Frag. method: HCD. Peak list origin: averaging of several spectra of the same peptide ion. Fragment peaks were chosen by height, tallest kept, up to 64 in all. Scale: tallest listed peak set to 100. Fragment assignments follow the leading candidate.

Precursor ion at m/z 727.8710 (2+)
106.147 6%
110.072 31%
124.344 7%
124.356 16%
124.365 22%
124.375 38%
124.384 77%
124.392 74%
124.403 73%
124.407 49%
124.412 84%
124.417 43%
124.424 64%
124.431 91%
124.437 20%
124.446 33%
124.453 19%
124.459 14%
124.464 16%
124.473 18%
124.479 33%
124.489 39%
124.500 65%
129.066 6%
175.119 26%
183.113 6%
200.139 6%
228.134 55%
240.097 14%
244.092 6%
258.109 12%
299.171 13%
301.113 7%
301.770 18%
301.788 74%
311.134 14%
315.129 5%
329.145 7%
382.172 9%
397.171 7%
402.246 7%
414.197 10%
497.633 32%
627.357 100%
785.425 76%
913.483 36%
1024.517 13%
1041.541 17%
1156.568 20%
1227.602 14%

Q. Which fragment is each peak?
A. {"175.119": "y1", "402.246": "y3", "627.357": "y5", "785.425": "y7", "913.483": "y8", "1041.541": "y9", "1156.568": "y10", "1227.602": "y11", "228.134": "b2", "299.171": "b3", "414.197": "b4", "1024.517": "y9-NH3", "397.171": "b4-NH3", "200.139": "a2", "301.113": "internal NAD", "315.129": "internal ADQ"}

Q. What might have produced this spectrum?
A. INADQQGTPQQVR
Reliability: 99%